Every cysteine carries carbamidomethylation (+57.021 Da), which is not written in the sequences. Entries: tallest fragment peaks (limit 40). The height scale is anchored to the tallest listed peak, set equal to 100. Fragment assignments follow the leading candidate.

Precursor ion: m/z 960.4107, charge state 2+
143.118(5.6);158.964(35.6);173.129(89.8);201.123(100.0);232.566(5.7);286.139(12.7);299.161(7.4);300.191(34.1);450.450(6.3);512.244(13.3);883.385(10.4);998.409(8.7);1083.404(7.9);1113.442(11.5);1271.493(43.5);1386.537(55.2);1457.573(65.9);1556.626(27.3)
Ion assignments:
201.123 b2
173.129 a2
1386.537 b11
Candidates, best first:
1. SLQYHDCYDGFKCAR 60%
2. something unlisted 40%

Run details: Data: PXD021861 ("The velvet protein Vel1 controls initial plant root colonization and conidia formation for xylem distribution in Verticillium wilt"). This one is from Verticillium dahliae JR2. Enzyme used for proteolysis: trypsin. The peptides were measured on Q Exactive HF. Fragment m/z values are singly charged equivalents where a charge could be assigned, and as recorded otherwise.